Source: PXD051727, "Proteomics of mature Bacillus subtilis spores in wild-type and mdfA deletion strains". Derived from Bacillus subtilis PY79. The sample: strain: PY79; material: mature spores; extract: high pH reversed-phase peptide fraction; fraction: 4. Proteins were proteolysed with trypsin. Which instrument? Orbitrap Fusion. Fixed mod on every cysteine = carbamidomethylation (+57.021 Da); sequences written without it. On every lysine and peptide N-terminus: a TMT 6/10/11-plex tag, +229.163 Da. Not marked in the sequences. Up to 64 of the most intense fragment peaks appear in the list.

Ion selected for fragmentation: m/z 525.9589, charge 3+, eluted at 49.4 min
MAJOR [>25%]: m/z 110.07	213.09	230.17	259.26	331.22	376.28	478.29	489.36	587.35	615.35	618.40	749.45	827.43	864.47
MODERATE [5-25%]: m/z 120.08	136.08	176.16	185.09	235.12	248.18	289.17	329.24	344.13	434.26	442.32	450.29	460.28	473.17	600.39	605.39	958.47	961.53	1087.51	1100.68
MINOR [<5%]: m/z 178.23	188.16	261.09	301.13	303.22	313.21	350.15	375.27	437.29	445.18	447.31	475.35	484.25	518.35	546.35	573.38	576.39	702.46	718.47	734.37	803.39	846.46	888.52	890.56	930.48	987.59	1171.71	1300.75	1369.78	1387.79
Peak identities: 110.07 imm H; 120.08 imm F; 185.09 PD-28 internal; 213.09 PD internal; 230.17 intact tag; 235.12 HP internal; 261.09 ME internal; 303.22 a1; 331.22 b1; 344.13 PDM internal; 350.15 HPD internal; 376.28 y1; 450.29 a2; 460.28 b2-18; 473.17 PDME internal; 478.29 b2; 489.36 y2; 587.35 a3; 600.39 y3-18; 615.35 b3; 618.40 y3; 749.45 y4; 827.43 b5; 846.46 y5-18; 864.47 y5; 930.48 a6; 958.47 b6; 961.53 y6; 1087.51 b7
Possible sequences: {"TFHPDMEIK": "almost certain, 99%"}
Chemical formula: C66[13C]8H116N14[15N]2O19S
Explained intensity: 76%
Cleavages seen: 8 of 8
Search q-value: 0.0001
Species: Bacillus subtilis
Neutral mass: 1574.855 Da
Likely interfering peptide: KDGEVLAESPVAAK (4+, m/z 526.07): 447.31 y2; 518.35 y3; 702.46 b2; 888.52 b4; 987.59 b5; 1100.68 b6; 1171.71 b7; 1300.75 b8; 1387.79 b9